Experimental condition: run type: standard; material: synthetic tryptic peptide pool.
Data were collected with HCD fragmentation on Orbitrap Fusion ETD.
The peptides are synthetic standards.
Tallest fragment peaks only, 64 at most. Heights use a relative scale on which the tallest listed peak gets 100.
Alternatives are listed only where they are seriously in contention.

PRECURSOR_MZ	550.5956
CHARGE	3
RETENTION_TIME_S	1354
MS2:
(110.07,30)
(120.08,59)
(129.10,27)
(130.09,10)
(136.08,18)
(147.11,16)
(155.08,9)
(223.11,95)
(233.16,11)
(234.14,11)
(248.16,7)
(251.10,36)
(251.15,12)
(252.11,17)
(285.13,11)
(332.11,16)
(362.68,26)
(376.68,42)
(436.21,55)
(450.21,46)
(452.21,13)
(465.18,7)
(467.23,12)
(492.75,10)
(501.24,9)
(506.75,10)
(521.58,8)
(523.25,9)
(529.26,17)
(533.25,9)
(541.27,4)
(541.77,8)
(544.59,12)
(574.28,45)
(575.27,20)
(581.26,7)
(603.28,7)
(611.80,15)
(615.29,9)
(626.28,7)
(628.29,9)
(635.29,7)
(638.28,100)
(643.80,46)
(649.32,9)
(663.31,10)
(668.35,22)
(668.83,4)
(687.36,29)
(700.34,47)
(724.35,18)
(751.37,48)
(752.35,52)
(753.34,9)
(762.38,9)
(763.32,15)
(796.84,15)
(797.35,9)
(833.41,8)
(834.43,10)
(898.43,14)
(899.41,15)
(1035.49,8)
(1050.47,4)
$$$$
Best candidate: SYLHNHFIGEGM(+15.99)TK
Certainty: firm
Modified residues: oxidation on M12
Elemental formula: C73H108N20O22S
Monoisotopic mass: 1648.7668 Da
Explained intensity: 79%
Backbone bonds with an ion: 13 of 13
Termini: one end was not made by the enzyme
Peak assignments:
638.28 y6
223.11 a2
120.08 imm. F
752.35 b6
751.37 y7
700.34 y12^2
450.21 b7^2
643.80 y11^2
574.28 y6-CH4SO
376.68 b6^2
251.10 b2
110.07 imm. H
687.36 y7-CH4SO
129.10 y1-H2O
668.35 y12-CH4SO^2
575.27 y10^2
724.35 a6
136.08 imm. Y
529.26 precursor-CH4SO^3
252.11 internal-HN
147.11 y1
899.41 b7
611.80 y11-CH4SO^2
898.43 y8
452.21 y4
467.23 y12^3
251.15 internal-LH
544.59 precursor-H2O^3
285.13 internal-HF
130.09 y1-NH3
506.75 b8^2
834.43 y8-CH4SO
615.29 b5
628.29 b11^2
753.34 b6 isotope
501.24 b4
1035.49 y9
521.58 y13^3
581.26 y5
248.16 y2
635.29 y11-NH3^2